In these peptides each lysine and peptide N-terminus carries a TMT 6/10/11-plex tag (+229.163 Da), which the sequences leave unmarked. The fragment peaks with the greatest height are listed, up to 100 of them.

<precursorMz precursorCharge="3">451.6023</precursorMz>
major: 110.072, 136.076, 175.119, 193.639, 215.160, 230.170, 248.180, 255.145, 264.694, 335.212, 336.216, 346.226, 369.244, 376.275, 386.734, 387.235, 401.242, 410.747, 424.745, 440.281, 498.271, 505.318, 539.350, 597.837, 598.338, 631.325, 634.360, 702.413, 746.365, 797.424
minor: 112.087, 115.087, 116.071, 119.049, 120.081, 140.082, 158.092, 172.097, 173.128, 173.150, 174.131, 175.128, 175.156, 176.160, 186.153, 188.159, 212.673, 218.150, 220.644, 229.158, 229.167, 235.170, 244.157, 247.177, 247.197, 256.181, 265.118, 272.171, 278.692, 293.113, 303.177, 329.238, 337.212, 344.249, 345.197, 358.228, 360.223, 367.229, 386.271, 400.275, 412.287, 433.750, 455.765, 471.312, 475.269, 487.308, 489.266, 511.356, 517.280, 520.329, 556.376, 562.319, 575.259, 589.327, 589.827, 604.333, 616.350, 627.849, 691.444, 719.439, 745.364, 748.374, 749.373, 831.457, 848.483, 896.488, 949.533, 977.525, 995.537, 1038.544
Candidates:
* RAVYEEK, secure
Mods: only the fixed ones
Explained intensity: 38%
Bonds covered: 6 of 6
From protein: Titin (TTN, A0A5F5PKC5)
Neutral mass: 1351.785 Da
Peaks accounted for: Imm-R-NH3 = 112.087, Imm-Y = 136.076, b(1)++ = 193.639, b(2)-NH3++ = 220.644, b(2)++ = 229.158, intact tag = 230.170, y(2)-H2O++ = 244.157, b(3)++ = 278.692, b(4)++ = 360.223, y(1)+ = 376.275, b(1)+ = 386.271, b(5)++ = 424.745, b(2)-NH3+ = 440.281, y(2)-H2O+ = 487.308, b(6)++ = 489.266, y(2)+ = 505.318, b(3)-NH3+ = 539.350, b(3)+ = 556.376, y(3)-H2O+ = 616.350, y(3)+ = 634.360, a(4)+ = 691.444, b(4)-NH3+ = 702.413, b(4)+ = 719.439, y(4)+ = 797.424, b(5)-NH3+ = 831.457, b(5)+ = 848.483, y(5)+ = 896.488, a(6)+ = 949.533, b(6)+ = 977.525

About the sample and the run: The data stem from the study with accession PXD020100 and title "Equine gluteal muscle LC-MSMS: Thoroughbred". Taxonomy: Equus caballus. Sample conditions: strain: Thoroughbred; material: gluteus medius muscle; mixed groups: 5 RER-susceptible and 5 control horses in one TMT11 multiplex. Digest: trypsin. The instrument in this experiment was Q Exactive HF.